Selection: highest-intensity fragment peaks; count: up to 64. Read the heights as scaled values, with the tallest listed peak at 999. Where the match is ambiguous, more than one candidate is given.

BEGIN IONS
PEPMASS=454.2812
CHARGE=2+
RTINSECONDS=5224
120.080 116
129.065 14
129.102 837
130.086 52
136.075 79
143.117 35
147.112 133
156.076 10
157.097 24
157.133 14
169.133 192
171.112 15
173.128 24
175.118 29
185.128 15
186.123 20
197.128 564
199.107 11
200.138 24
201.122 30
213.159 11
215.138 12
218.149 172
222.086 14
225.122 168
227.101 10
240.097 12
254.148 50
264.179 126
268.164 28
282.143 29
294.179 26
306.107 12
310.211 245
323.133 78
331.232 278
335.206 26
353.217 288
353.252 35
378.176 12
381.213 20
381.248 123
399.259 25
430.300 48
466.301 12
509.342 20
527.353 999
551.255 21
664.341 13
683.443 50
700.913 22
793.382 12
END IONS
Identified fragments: {"147.112": "y1", "218.149": "y2", "331.232": "y3", "430.300": "y4", "527.353": "y5", "264.179": "y5(2+)", "683.443": "y7", "225.122": "b2", "282.143": "b3", "381.213": "b4", "129.102": "y1-18", "130.086": "y1-17", "200.138": "y2-18", "201.122": "y2-17", "197.128": "a2", "254.148": "a3", "353.217": "a4", "143.117": "int LG-28", "157.097": "int GV", "157.133": "int IA-28", "171.112": "int LG", "185.128": "int IA", "213.159": "int VI", "310.211": "int PVI", "381.248": "int PVIA"}
Rank 1: [-17.0265]-QLGVPVIAK, probability 99%
Theoretical neutral mass: 906.5539 Da
Precursor mass error: -6.6 ppm
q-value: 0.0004
Protein match: Titin (Ttn, A2ASS6)
Protein positions: 27170-27178
Residues whose order the peaks leave open: Q1-L2

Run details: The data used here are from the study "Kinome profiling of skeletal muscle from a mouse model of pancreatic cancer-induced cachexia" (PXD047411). Taxon: Mus musculus. Sample details: strain: C57BL/6J; material: quadriceps muscle; extract: multiplexed kinase inhibitor bead enrichment. The proteins underwent trypsin digestion. Instrument: Q Exactive HF, HCD.